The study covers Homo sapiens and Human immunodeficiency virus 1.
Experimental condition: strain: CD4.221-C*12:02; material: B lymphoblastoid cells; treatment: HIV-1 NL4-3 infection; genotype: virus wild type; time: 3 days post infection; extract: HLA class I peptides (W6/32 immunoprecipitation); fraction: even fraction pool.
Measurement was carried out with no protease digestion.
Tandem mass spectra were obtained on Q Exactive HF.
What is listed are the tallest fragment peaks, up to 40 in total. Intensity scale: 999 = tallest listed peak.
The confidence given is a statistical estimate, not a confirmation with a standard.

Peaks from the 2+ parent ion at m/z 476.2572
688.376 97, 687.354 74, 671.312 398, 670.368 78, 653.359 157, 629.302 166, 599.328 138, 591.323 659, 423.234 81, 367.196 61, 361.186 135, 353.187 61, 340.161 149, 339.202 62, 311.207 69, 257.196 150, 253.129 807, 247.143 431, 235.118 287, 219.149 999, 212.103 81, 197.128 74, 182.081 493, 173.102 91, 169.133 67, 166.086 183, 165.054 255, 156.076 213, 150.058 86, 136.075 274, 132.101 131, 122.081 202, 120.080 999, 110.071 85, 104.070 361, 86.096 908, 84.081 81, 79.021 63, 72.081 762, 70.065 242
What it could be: {"FVNPAGIPH": "very high, 99%"}
PTMs: none
Mass error: +2.6 ppm
Protein match: Nuclear RNA export factor 3 (NXF3, Q9H4D5)
Neutral mass: 950.500 Da
Stretches of unproven order: F1-V2, P4-A5, G6-I7
Matched peaks:
imm. P: 70.065
imm. V: 72.081
imm. L/I: 86.096
imm. H: 110.071
imm. F: 120.080
y1: 156.076
internal-NP: 212.103
a2: 219.149
y2-H2O: 235.118
b2: 247.143
y2: 253.129
internal-PAGI: 339.202
internal-NPAG: 340.161
y7²⁺: 353.187
b3: 361.186
y4: 423.234
y6: 591.323